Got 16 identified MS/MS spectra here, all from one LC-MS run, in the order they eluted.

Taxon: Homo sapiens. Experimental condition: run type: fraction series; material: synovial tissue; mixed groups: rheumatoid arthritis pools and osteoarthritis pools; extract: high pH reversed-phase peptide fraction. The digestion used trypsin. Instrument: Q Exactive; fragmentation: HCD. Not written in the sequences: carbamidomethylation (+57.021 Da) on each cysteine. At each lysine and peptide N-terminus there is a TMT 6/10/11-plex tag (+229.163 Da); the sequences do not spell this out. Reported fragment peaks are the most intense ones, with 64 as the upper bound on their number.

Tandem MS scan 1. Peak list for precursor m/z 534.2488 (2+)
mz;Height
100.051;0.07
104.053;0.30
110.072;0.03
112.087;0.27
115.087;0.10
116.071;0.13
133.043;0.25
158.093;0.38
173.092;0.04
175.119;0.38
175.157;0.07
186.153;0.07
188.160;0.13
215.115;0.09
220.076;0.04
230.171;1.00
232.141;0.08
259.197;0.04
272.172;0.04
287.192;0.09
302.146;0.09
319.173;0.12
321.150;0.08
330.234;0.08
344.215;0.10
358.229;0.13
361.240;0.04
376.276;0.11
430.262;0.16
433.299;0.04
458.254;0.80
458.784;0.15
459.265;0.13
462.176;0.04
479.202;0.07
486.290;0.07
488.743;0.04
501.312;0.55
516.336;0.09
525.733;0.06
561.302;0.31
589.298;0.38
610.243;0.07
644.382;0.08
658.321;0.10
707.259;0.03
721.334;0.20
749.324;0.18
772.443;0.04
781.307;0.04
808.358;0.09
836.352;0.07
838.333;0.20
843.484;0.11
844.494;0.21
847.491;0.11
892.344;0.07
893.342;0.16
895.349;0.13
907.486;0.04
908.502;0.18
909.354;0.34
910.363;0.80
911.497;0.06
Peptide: GGNMCSGR
Assignment confidence: 0.99
Matched peaks: 104.053 immonium M; 112.087 immonium R-NH3; 133.043 immonium C(cam); 158.093 y_1-NH3; 175.119 y_1; 215.115 y_2-NH3; 230.171 intact tag; 232.141 y_2; 259.197 a_1; 287.192 b_1; 302.146 y_3-NH3; 319.173 y_3; 344.215 b_2; 430.262 a_3; 458.254 b_3; 462.176 y_4-NH3; 479.202 y_4; 525.733 prec-NH3 2+; 561.302 a_4; 589.298 b_4; 610.243 y_5; 707.259 y_6-NH3; 721.334 a_5; 749.324 b_5; 781.307 y_7; 836.352 b_6

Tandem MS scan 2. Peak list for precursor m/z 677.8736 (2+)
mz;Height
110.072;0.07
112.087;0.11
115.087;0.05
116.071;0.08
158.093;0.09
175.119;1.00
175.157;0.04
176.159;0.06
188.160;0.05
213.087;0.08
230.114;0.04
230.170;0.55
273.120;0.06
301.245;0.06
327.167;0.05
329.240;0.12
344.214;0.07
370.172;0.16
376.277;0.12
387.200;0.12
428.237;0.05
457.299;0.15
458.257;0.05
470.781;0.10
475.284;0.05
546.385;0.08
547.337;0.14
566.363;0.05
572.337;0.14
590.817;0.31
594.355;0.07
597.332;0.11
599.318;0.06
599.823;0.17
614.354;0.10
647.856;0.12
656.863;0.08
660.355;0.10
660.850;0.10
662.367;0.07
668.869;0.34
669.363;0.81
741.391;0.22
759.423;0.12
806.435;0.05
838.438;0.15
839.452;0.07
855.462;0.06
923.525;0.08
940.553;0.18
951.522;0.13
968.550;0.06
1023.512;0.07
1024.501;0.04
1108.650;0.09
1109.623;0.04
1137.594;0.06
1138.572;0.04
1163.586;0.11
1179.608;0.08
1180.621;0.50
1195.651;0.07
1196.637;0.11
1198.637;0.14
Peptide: NNRPSGIPDR
Assignment confidence: 0.99
Matched peaks: 112.087 immonium R-NH3; 158.093 y_1-NH3; 175.119 y_1; 213.087 internal-PD; 230.170 intact tag; 273.120 y_2-NH3; 344.214 b_1; 370.172 y_3-NH3; 387.200 y_3; 428.237 b_6 2+; 458.257 b_2; 590.817 b_9 2+; 597.332 b_3-NH3; 614.354 b_3; 668.869 prec-H2O 2+; 669.363 prec-NH3 2+; 741.391 y_7; 838.438 b_6-NH3; 855.462 b_6; 940.553 a_7; 951.522 b_7-NH3; 968.550 b_7; 1180.621 b_9

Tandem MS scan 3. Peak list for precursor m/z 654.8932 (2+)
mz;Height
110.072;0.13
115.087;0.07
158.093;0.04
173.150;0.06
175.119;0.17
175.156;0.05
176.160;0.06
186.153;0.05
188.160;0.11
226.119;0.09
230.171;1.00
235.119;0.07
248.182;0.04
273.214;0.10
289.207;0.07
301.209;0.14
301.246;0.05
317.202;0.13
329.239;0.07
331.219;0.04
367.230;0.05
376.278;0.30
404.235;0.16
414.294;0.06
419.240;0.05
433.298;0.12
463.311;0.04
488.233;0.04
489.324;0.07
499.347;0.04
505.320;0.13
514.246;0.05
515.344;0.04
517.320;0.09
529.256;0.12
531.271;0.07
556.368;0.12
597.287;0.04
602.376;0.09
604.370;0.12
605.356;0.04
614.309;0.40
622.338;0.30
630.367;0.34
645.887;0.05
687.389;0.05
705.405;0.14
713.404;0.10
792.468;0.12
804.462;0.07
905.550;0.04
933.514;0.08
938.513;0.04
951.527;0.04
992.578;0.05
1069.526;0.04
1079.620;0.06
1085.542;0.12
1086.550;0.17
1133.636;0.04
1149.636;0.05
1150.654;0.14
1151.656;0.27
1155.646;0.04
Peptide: SSISTVEK
Assignment confidence: 0.99
Matched peaks: 230.171 intact tag; 289.207 a_1; 317.202 b_1; 376.278 y_1; 404.235 b_2; 489.324 a_3; 505.320 y_2; 517.320 b_3; 645.887 prec-H2O 2+; 687.389 b_5-H2O; 705.405 b_5; 792.468 y_5; 804.462 b_6; 905.550 y_6; 933.514 b_7; 992.578 y_7

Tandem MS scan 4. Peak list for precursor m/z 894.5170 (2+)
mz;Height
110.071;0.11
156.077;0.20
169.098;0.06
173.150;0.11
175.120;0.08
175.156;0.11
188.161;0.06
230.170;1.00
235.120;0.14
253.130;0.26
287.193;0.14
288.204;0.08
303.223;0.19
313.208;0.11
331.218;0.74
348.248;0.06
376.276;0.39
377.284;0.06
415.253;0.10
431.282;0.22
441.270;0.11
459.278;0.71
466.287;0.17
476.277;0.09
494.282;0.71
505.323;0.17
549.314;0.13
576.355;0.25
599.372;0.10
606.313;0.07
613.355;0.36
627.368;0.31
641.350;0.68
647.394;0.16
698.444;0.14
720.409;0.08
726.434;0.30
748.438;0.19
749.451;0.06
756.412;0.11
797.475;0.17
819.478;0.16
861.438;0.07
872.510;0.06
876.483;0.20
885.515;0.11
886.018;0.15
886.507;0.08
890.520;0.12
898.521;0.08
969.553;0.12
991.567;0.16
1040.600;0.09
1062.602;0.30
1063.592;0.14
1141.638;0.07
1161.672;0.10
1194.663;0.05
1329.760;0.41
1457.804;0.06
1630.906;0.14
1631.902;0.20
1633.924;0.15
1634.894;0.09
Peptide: TQPAVATAATAAEK
Assignment confidence: 0.99
Matched peaks: 169.098 internal-PA; 230.170 intact tag; 303.223 a_1; 331.218 b_1; 376.276 y_1; 431.282 a_2; 441.270 b_2-H2O; 459.278 b_2; 505.323 y_2; 576.355 y_3; 599.372 a_4; 627.368 b_4; 647.394 y_4; 698.444 a_5; 720.409 y_13-H2O 2+; 726.434 b_5; 748.438 y_5; 797.475 b_6; 819.478 y_6; 872.510 y_7-H2O; 885.515 prec-H2O 2+; 886.018 prec-H2O 2+ isotope; 890.520 y_7; 898.521 b_7; 969.553 b_8; 991.567 y_8; 1040.600 b_9; 1062.602 y_9; 1141.638 b_10; 1161.672 y_10; 1194.663 b_11-H2O; 1329.760 y_12; 1457.804 y_13

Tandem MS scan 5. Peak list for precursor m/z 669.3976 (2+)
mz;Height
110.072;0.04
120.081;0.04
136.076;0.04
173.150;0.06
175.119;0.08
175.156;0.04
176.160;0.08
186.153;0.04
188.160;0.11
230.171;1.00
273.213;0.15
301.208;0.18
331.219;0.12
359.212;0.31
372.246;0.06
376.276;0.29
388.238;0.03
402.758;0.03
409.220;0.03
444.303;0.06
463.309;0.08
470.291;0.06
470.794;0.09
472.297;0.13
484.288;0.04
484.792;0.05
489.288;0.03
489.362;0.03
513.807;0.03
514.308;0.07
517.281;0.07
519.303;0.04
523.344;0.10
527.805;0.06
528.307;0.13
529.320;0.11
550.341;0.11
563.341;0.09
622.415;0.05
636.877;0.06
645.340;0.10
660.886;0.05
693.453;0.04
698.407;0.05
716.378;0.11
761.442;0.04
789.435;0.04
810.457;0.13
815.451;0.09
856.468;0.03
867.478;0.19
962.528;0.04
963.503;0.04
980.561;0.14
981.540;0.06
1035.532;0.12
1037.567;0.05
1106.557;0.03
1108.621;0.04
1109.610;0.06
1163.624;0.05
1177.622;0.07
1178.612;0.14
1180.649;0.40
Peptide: ASEQAVFK
Assignment confidence: 0.99
Matched peaks: 120.081 immonium F; 230.171 intact tag; 273.213 a_1; 301.208 b_1; 376.276 y_1; 388.238 b_2; 489.288 a_3; 517.281 b_3; 519.303 y_7 2+; 523.344 y_2; 622.415 y_3; 645.340 b_4; 660.886 prec-NH3 2+; 693.453 y_4; 716.378 b_5; 815.451 b_6; 962.528 b_7
Probable co-eluting peptide: ELGPYSSK, charge 2, m/z 669.89; its peaks: 463.309 y_2; 472.297 b_2; 529.320 b_3; 550.341 y_3; 789.435 b_5; 810.457 y_5; 867.478 y_6; 963.503 b_7; 980.561 y_7

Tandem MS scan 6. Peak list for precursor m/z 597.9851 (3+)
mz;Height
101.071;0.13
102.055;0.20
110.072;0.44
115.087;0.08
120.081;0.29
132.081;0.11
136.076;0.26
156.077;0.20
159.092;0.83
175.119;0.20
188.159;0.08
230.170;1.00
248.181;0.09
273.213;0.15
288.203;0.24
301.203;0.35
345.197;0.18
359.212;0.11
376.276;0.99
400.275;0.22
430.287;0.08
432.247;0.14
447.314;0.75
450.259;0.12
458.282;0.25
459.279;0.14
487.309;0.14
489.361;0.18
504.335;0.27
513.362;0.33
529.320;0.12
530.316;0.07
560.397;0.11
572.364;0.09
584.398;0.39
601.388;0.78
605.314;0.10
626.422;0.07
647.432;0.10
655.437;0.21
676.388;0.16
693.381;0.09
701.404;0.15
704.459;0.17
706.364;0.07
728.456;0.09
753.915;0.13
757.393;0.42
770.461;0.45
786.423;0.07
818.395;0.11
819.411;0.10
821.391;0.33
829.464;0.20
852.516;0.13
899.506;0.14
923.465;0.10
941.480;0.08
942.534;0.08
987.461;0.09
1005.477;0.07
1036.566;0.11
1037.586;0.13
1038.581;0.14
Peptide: DIM(+15.99)TDPSWPQK
Assignment confidence: 0.99
Matched peaks: 101.071 immonium Q; 159.092 immonium W; 230.170 intact tag; 345.197 b_1; 376.276 y_1; 430.287 a_2; 458.282 b_2; 487.309 y_2-NH3; 504.335 y_2; 601.388 y_3; 605.314 b_3; 706.364 b_4; 757.393 b_5-CH4SO; 821.391 b_5; 941.480 b_7-CH4SO; 987.461 b_7-H2O; 1005.477 b_7
Probable co-eluting peptide: GILAADESTGSIAK, charge 3, m/z 597.68; its peaks: 400.275 b_2; 447.314 y_2; 513.362 b_3; 560.397 y_3; 584.398 b_4; 647.432 y_4; 655.437 b_5; 770.461 b_6; 899.506 b_7

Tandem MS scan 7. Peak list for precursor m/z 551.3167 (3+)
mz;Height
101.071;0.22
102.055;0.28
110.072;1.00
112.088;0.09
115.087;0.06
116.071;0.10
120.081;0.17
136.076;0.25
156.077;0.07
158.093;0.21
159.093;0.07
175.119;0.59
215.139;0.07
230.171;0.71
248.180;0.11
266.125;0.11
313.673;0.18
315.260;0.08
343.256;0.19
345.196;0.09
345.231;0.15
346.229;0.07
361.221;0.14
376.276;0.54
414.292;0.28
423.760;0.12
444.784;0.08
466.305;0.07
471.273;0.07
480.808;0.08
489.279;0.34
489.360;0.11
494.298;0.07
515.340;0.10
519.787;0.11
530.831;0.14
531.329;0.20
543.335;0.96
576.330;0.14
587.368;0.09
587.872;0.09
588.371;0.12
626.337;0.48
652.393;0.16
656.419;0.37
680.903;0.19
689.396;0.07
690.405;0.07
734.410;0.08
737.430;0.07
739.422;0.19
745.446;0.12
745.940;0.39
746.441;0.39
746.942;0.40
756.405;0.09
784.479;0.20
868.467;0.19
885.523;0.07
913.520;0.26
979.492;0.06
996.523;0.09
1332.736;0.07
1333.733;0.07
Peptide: LAEIQELHQSVR
Assignment confidence: 0.99
Matched peaks: 101.071 immonium Q; 102.055 immonium E; 110.072 immonium H; 112.088 immonium R-NH3; 158.093 y_1-NH3; 175.119 y_1; 230.171 intact tag; 266.125 internal-HQ; 313.673 y_5 2+; 315.260 a_1; 343.256 b_1; 361.221 y_3; 414.292 b_2; 471.273 y_4-H2O; 489.279 y_4; 515.340 a_3; 543.335 b_3; 626.337 y_5; 656.419 b_4; 739.422 y_6; 784.479 b_5; 868.467 y_7; 885.523 a_6; 913.520 b_6; 979.492 y_8-NH3; 996.523 y_8

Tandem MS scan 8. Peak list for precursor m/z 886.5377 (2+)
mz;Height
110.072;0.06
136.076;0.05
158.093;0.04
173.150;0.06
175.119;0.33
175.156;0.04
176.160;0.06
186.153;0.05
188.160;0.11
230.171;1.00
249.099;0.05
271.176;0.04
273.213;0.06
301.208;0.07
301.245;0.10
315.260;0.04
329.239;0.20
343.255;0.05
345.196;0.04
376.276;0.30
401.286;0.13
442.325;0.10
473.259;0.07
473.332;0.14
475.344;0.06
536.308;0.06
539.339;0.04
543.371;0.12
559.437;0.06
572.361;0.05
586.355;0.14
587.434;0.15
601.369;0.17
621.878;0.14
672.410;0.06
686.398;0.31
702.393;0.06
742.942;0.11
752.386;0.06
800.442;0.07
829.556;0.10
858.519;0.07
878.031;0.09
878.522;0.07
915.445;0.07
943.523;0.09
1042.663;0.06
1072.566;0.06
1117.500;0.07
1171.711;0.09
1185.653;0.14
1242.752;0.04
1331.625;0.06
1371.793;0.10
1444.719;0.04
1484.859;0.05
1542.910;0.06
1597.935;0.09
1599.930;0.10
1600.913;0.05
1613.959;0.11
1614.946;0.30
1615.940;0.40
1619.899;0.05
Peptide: KLEVNEAELLR
Assignment confidence: 0.99
Matched peaks: 158.093 y_1-NH3; 175.119 y_1; 230.171 intact tag; 271.176 y_2-NH3; 401.286 y_3; 559.437 a_1; 586.355 b_6 2+; 587.434 b_1; 601.369 y_5; 621.878 b_7 2+; 686.398 b_8 2+; 742.942 b_9 2+; 829.556 b_3; 878.031 prec-NH3 2+; 943.523 y_8; 1042.663 b_5; 1072.566 y_9; 1171.711 b_6; 1185.653 y_10; 1242.752 b_7; 1371.793 b_8

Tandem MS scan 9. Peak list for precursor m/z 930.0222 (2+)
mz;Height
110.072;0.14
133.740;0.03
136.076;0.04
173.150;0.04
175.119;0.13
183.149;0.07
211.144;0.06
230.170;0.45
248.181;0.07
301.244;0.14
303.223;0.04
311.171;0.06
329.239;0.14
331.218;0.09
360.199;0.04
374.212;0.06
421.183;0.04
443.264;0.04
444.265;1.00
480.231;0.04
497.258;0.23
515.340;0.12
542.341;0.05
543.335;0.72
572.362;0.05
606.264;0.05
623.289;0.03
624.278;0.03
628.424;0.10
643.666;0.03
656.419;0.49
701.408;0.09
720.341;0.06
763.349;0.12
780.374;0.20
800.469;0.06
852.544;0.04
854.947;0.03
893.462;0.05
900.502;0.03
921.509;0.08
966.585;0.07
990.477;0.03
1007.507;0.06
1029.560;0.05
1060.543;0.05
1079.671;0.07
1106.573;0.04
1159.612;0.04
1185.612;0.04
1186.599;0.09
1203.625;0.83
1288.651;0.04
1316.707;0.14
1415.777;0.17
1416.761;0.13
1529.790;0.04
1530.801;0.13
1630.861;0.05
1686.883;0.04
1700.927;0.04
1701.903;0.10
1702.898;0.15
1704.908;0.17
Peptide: VDVIPVNLPGEHGQR
Assignment confidence: 0.99
Matched peaks: 110.072 immonium H; 175.119 y_1; 183.149 internal-IP-CO; 211.144 internal-IP; 230.170 intact tag; 301.244 a_1; 311.171 internal-PVN; 329.239 b_1; 360.199 y_3; 421.183 internal-PGEH; 444.265 b_2; 480.231 y_4-NH3; 497.258 y_4; 515.340 a_3; 543.335 b_3; 606.264 internal-PGEHGQ; 628.424 a_4; 656.419 b_4; 763.349 y_7-NH3; 780.374 y_7; 852.544 b_6; 893.462 y_8; 921.509 prec-NH3 2+; 966.585 b_7; 990.477 y_9-NH3; 1007.507 y_9; 1079.671 b_8; 1106.573 y_10; 1185.612 y_11-H2O; 1186.599 y_11-NH3; 1203.625 y_11; 1316.707 y_12; 1415.777 y_13; 1530.801 y_14
Probable co-eluting peptide: TLQEVTQLSQEAQR, charge 2, m/z 930.51; its peaks: 374.212 y_3; 572.362 b_3; 701.408 b_4; 800.469 b_5; 1060.543 y_9; 1159.612 y_10; 1288.651 y_11; 1529.790 y_13

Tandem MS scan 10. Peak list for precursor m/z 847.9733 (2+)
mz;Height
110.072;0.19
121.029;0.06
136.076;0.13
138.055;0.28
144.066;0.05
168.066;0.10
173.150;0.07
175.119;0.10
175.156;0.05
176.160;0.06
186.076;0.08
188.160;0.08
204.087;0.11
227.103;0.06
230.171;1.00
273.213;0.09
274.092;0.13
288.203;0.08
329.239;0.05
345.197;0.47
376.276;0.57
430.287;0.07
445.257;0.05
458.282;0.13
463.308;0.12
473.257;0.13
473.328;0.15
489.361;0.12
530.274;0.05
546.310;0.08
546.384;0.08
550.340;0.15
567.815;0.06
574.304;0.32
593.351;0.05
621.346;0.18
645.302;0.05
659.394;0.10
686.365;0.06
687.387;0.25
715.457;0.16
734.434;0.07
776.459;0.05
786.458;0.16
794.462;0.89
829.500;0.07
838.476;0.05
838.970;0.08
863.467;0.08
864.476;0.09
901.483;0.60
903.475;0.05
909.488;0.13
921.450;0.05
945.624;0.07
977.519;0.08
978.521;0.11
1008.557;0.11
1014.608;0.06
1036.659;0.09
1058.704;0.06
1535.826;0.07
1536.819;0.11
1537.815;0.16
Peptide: DQTIVDPFSSK
Assignment confidence: 0.99
Matched peaks: 230.171 intact tag; 345.197 b_1; 376.276 y_1; 445.257 a_2; 463.308 y_2; 473.257 b_2; 546.310 a_3; 550.340 y_3; 574.304 b_3; 659.394 a_4; 687.387 b_4; 776.459 y_5-H2O; 786.458 b_5; 794.462 y_5; 838.970 prec-H2O 2+; 901.483 b_6; 909.488 y_6; 1008.557 y_7

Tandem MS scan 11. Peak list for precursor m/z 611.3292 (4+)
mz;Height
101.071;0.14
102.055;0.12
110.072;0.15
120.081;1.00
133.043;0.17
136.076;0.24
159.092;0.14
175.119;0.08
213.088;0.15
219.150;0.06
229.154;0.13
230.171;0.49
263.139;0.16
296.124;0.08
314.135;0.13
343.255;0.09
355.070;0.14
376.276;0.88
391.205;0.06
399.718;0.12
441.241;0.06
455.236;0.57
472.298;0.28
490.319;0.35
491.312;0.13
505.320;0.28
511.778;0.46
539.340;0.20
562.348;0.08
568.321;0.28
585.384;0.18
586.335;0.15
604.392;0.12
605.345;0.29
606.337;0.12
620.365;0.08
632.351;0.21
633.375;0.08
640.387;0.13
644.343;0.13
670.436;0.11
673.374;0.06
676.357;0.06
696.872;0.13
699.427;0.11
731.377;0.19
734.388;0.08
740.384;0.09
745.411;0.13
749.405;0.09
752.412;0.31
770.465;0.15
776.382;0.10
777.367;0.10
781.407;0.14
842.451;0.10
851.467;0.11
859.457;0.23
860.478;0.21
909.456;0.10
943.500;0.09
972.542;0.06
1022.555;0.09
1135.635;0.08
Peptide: LEICNLTPDTLTSDTYK
Assignment confidence: 0.99
Matched peaks: 102.055 immonium E; 133.043 immonium C(cam); 136.076 immonium Y; 230.171 intact tag; 296.124 internal-TPD-H2O; 314.135 internal-TPD; 343.255 b_1; 376.276 y_1; 472.298 b_2; 539.340 y_2; 585.384 b_3; 640.387 y_3; 676.357 y_10-H2O 2+; 745.411 b_4; 842.451 y_5; 859.457 b_5; 943.500 y_6; 972.542 b_6
Probable co-eluting peptide: LEGDHQLLQESLVFDNK, charge 4, m/z 611.59; its peaks: 490.319 y_2; 605.345 y_3; 644.343 b_4; 752.412 y_4; 781.407 b_5; 1022.555 b_7; 1135.635 b_8

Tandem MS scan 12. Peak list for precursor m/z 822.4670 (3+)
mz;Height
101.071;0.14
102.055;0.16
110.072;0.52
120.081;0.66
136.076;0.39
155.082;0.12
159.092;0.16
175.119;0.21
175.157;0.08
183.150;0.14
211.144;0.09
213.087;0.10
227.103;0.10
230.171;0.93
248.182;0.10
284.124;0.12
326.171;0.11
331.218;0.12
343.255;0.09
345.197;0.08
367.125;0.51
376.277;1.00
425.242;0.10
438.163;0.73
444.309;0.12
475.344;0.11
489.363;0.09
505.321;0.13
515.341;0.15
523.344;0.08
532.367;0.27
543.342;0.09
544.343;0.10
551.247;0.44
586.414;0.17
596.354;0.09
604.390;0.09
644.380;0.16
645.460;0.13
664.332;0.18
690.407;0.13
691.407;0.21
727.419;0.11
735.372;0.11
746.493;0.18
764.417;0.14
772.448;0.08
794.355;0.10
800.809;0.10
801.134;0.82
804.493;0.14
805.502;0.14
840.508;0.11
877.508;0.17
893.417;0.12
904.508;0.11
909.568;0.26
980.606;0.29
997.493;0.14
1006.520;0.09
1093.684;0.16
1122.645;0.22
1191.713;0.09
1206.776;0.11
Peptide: TLAEM(+15.99)LLQEAEEEKK
Assignment confidence: 0.90
Matched peaks: 101.071 immonium Q; 102.055 immonium E; 230.171 intact tag; 331.218 b_1; 376.277 y_1; 444.309 b_2; 515.341 b_3; 596.354 y_6 2+; 644.380 b_4; 727.419 b_5-CH4SO; 772.448 y_9-H2O 2+; 801.134 prec-CH4SO 3+; 840.508 b_6-CH4SO; 904.508 b_6; 1191.713 y_6

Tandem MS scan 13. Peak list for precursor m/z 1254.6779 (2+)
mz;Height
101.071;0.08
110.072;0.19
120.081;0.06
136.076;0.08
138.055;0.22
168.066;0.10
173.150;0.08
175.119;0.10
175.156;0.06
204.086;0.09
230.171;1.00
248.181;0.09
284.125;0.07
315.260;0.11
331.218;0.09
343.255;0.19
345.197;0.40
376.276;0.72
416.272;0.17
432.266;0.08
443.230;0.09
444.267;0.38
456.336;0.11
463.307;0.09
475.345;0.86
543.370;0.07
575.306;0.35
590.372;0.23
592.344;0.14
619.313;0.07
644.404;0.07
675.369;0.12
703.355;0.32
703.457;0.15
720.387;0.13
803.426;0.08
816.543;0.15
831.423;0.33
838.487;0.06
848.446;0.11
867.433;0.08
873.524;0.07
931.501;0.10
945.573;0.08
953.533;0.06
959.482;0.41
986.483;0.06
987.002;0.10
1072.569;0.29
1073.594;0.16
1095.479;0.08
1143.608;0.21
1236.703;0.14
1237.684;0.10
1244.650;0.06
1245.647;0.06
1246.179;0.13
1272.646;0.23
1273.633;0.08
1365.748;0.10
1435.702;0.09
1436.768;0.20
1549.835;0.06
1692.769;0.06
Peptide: DVMQQQLAEYQELLDVK
Assignment confidence: 0.99
Matched peaks: 101.071 immonium Q; 136.076 immonium Y; 230.171 intact tag; 345.197 b_1; 376.276 y_1; 416.272 a_2; 444.267 b_2; 475.345 y_2; 575.306 b_3; 590.372 y_3; 703.457 y_4; 803.426 a_5; 816.543 y_5; 831.423 b_5; 945.573 y_6; 959.482 b_6; 1072.569 b_7; 1143.608 b_8; 1236.703 y_8; 1244.650 a_9; 1245.647 a_9 isotope; 1272.646 b_9; 1365.748 y_9; 1435.702 b_10

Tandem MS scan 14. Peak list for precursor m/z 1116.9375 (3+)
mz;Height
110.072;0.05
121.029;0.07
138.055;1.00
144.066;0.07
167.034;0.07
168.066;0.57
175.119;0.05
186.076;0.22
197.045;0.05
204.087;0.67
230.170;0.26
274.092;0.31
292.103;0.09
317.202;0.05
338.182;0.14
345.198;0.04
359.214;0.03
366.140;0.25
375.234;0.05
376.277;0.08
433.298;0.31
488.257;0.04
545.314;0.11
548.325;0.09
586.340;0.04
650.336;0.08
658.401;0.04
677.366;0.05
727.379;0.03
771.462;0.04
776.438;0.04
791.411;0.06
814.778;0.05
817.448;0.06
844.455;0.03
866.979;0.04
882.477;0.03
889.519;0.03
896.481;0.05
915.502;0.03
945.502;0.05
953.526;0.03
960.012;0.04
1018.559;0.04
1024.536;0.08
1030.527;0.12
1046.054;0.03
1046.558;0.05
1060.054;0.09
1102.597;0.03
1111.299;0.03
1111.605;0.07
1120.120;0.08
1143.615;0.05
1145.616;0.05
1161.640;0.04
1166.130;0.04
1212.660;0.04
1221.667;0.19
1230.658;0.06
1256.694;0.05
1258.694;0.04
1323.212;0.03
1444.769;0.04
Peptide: EEPPRPEFLEQPLLGELTVTGVTPDSLR
Assignment confidence: 0.90
Matched peaks: 175.119 y_1; 230.170 intact tag; 359.214 b_1; 375.234 y_3; 488.257 b_2; 727.379 b_10 2+; 791.411 b_11 2+; 844.455 y_8; 896.481 b_13 2+; 945.502 y_9; 1046.054 b_16 2+; 1046.558 b_7-H2O; 1102.597 b_17 2+; 1145.616 y_11; 1258.694 y_12; 1444.769 y_14

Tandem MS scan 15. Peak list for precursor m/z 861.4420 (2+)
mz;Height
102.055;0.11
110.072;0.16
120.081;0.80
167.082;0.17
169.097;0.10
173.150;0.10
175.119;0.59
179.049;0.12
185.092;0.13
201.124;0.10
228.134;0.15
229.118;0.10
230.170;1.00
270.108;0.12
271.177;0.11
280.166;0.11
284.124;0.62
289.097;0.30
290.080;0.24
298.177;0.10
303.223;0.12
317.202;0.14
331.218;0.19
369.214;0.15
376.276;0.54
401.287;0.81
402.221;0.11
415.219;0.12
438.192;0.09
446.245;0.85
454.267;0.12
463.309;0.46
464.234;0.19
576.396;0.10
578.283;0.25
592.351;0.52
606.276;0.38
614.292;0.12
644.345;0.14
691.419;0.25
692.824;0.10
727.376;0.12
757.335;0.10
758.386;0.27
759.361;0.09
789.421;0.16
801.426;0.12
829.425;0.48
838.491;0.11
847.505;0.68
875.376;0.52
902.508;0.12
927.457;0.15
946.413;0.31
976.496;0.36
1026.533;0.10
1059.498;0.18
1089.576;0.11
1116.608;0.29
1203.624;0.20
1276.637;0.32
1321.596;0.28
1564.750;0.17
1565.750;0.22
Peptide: TDCPGDALFDLLR
Assignment confidence: 0.99
Matched peaks: 120.081 immonium F; 175.119 y_1; 201.124 internal-DL-CO; 229.118 internal-DL; 230.170 intact tag; 270.108 internal-PGD; 271.177 y_2-NH3; 303.223 a_1; 331.218 b_1; 401.287 y_3; 446.245 b_2; 578.283 a_3; 606.276 b_3; 847.505 y_7; 875.376 b_6; 946.413 b_7; 1059.498 b_8; 1116.608 y_10; 1276.637 y_11; 1321.596 b_10

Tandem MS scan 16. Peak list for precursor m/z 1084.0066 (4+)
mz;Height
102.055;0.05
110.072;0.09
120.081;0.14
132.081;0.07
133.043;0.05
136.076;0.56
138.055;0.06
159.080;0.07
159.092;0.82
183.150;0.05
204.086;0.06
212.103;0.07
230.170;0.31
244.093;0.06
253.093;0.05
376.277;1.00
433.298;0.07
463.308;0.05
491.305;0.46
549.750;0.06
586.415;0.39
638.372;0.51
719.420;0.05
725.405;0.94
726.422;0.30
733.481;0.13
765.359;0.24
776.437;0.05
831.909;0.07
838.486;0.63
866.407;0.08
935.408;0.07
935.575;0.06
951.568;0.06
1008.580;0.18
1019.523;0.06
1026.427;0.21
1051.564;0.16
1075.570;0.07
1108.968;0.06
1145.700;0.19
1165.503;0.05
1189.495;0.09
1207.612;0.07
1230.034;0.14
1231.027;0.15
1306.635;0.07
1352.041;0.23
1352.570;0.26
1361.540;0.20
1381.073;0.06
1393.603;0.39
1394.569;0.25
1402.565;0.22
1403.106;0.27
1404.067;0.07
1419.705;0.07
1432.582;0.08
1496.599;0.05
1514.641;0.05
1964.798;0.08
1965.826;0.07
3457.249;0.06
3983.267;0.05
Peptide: YQEDTCYGDAGSAFAVHDLEEDTWYATGILSFDK
Assignment confidence: 0.90
Matched peaks: 102.055 immonium E; 110.072 immonium H; 120.081 immonium F; 133.043 immonium C(cam); 136.076 immonium Y; 159.092 immonium W; 230.170 intact tag; 244.093 internal-GDA; 253.093 internal-HD; 376.277 y_1; 491.305 y_2; 638.372 y_3; 725.405 y_4; 765.359 b_4; 838.486 y_5; 866.407 b_5; 951.568 y_6; 1008.580 y_7; 1026.427 b_6; 1108.968 b_18 2+; 1165.503 b_19 2+; 1189.495 b_7; 1230.034 b_20 2+; 1361.540 b_9; 1393.603 b_23-H2O 2+; 1432.582 b_10